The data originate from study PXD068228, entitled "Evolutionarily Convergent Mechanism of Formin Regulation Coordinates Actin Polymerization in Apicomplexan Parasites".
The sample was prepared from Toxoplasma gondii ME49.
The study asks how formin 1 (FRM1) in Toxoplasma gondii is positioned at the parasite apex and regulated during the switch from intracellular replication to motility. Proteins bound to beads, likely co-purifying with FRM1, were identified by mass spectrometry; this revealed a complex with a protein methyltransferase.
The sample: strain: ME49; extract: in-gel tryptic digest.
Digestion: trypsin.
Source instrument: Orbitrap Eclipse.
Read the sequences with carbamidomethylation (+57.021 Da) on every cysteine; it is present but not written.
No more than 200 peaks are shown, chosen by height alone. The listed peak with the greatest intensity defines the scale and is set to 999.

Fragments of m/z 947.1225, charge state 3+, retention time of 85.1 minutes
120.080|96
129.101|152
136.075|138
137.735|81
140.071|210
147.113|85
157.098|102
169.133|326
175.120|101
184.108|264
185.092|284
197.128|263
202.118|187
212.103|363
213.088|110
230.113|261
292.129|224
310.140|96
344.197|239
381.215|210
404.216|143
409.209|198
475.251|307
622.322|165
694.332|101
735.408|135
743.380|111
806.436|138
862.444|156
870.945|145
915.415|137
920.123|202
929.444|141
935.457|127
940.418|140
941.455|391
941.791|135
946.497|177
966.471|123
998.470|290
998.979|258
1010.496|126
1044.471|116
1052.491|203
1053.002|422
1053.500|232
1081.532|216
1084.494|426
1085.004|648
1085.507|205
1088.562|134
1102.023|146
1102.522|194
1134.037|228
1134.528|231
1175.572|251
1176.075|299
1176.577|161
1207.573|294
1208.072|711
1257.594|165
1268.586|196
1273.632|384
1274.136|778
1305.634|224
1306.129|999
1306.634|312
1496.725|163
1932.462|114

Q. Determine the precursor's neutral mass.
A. The expression (m/z − 1.00728) × 3 evaluates to 2838.346 Da.

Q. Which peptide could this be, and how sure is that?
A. QTPVFVGDSGERDVEAAAGM[Oxidation]ALFAQEK
Est. probability: 0.99

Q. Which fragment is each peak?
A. 1208.072 y23++ isotope, 1085.004 y21++ isotope, 1084.494 y21++, 1053.002 b21++, 941.455 parent-NH3+++, 1273.632 b12, 212.103 b2-H2O, 475.251 y4, 1176.075 y23-CH4SO++ isotope, 1207.573 y23++, 998.470 y19++, 230.113 b2, 998.979 y19++ isotope, 1175.572 y23-CH4SO++, 344.197 internal PVF, 1053.500 b21++ isotope, 1134.037 y22++, 1305.634 y25++, 1081.532 y10, 1085.507 y21++ 2nd isotope, 409.209 b4-NH3, 202.118 a2, 946.497 y9-CH4SO, 622.322 y5, 1176.577 y23-CH4SO++ 2nd isotope, 129.101 y1-H2O, 404.216 y3, 806.436 y7, 941.791 parent-NH3+++ isotope, 735.408 y6, 935.457 y8-H2O, 1010.496 y9, 966.471 y19-CH4SO++, 1044.471 b21-NH3++, 213.088 b2-NH3, 310.140 b3-NH3, 120.080 Imm-F, 147.113 y1

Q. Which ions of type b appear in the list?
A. b2, b12 and b21.

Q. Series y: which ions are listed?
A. y1, y3, y4, y5, y6, y7, y9, y10, y19, y21, y22, y23 and y25.

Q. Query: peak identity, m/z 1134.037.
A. m/z 1134.037 is identified as y22++, representing the last 22 residues (VGDSGERDVEAAAGMALFAQEK), charge 2+.

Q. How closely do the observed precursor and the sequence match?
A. m/z (calc) = 947.1238; error = -1.3 ppm.